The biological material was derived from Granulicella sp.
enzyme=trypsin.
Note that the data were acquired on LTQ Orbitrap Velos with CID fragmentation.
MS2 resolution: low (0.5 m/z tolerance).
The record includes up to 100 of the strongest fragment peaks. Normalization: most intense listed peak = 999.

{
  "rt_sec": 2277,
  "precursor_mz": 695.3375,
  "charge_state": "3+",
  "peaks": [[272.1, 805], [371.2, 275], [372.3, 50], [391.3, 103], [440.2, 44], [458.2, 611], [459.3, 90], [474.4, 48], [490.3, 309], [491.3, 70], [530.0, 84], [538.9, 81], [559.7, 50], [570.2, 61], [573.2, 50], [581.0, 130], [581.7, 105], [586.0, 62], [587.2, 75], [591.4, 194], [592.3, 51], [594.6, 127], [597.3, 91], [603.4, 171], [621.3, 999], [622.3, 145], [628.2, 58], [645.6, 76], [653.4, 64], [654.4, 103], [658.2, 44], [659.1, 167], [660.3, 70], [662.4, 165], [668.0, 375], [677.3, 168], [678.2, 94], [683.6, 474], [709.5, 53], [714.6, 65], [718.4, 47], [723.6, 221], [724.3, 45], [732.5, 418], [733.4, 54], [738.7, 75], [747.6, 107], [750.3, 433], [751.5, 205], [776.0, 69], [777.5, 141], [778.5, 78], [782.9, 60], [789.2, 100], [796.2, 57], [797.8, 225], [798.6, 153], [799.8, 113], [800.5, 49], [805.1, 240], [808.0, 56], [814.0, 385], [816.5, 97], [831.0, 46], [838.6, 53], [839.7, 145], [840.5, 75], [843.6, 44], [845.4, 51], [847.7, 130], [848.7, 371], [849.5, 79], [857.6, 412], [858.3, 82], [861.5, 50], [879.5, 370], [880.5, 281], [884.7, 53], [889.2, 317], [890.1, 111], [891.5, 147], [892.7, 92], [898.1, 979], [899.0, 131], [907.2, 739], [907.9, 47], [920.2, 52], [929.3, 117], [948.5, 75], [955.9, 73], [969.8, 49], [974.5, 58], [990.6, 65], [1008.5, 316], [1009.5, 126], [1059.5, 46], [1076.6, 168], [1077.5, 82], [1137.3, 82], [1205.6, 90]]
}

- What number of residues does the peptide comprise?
  It has 18 residues.

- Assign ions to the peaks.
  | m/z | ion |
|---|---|
| 272.1 | y2 |
| 371.2 | y3 |
| 372.3 | y3 isotope |
| 391.3 | b3 |
| 458.2 | y4 |
| 459.3 | y4 isotope |
| 490.3 | b4 |
| 491.3 | b4 isotope |
| 538.9 | b10^2 |
| 591.4 | b5 |
| 592.3 | b5 isotope |
| 597.3 | y10^2 |
| 603.4 | b11^2 or y5-H2O |
| 621.3 | y5 |
| 622.3 | y5 isotope |
| 654.4 | y11^2 |
| 662.4 | b6 |
| 668.0 | b12^2 |
| 732.5 | b13^2 |
| 747.6 | y13^2 |
| 750.3 | y6 |
| 751.5 | y6 isotope |
| 777.5 | b7 |
| 778.5 | b7 isotope |
| 797.8 | y14^2 |
| 805.1 | b14-H2O^2 |
| 814.0 | b14^2 |
| 847.7 | y15^2 |
| 857.6 | b15^2 |
| 861.5 | y7-H2O |
| 879.5 | y7 |
| 891.5 | b8 |
| 898.1 | b16-H2O^2 |
| 907.2 | b16^2 |
| 929.3 | y16^2 |
| 948.5 | b9 |
| 1008.5 | y8 |
| 1009.5 | y8 isotope |
| 1059.5 | b10-NH3 |
| 1076.6 | b10 |
| 1077.5 | b10 isotope |
| 1205.6 | b11 |

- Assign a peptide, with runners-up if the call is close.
  KVYVTADNGQEEEYSVPR
Confidence: confident